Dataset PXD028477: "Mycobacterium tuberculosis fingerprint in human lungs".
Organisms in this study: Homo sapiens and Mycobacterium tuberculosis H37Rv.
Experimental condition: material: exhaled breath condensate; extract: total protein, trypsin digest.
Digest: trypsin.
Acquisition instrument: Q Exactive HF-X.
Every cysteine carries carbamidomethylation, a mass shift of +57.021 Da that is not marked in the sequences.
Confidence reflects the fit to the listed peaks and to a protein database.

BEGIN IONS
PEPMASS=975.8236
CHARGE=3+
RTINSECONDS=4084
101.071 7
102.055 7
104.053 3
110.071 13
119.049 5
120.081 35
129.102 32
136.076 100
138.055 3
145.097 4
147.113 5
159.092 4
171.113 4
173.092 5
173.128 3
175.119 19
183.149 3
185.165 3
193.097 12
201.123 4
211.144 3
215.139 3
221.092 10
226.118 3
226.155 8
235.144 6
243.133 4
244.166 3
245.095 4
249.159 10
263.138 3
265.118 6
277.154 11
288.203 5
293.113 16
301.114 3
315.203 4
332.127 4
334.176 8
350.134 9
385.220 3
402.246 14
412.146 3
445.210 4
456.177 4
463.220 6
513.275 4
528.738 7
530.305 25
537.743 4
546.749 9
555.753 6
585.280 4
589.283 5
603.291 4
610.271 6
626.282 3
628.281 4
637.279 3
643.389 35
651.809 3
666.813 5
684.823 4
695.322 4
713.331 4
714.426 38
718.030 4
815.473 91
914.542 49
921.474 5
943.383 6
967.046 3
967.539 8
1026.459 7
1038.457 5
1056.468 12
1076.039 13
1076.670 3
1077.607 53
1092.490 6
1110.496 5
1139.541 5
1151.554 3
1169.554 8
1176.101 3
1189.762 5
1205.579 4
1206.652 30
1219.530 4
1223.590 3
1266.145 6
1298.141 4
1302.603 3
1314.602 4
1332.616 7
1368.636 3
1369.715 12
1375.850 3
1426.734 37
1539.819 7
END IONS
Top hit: IPSK(+162.05)MDFELYLGYEYVTALQNLR 90%
Modifications: a hexose on K4
Elemental formula: C134H205N29O42S
Theoretical neutral mass: 2924.4518 Da
Mass error: -1.0 ppm
Intensity explained: 74%
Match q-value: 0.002
Protein: Serotransferrin (TF, Q29443)
Position in protein: 328-350
Taxon: Bos taurus
Observed mass: 2924.449 Da
Residues the ladder does not order: I1-P2, S3-E8
Labelled peaks:
- immonium Q, 101.071
- immonium E, 102.055
- immonium M, 104.053
- immonium F, 120.081
- immonium Y, 136.076
- internal TA-CO, 145.097
- internal LG, 171.113
- internal TA, 173.092
- internal VT-CO, 173.128
- y1, 175.119
- a2, 183.149
- internal GY-CO, 193.097
- internal VT, 201.123
- b2, 211.144
- internal EL-CO, 215.139
- internal GY, 221.092
- internal YV-CO, 235.144
- internal EL, 243.133
- internal LY-CO, 249.159
- internal YV, 263.138
- internal YE-CO, 265.118
- internal LY, 277.154
- y2, 288.203
- internal YE, 293.113
- internal GYE-H2O, 332.127
- internal YLG, 334.176
- internal GYE, 350.134
- y3-NH3, 385.220
- y3, 402.246
- internal YEY, 456.177
- internal LGYE, 463.220
- y4-NH3, 513.275
- y4, 530.305
- b8-H2O++, 546.749
- b8++, 555.753
- b9-H2O++, 603.291
- y5, 643.389
- b10-H2O++, 684.823
- y6, 714.426
- y7, 815.473
- y8, 914.542
- y9, 1077.607
- b8-H2O, 1092.490
- b8, 1110.496
- b9-H2O, 1205.579
- y10, 1206.652
- b9, 1223.590
- b10-H2O, 1368.636
- y11, 1369.715
- y12, 1426.734
- y13, 1539.819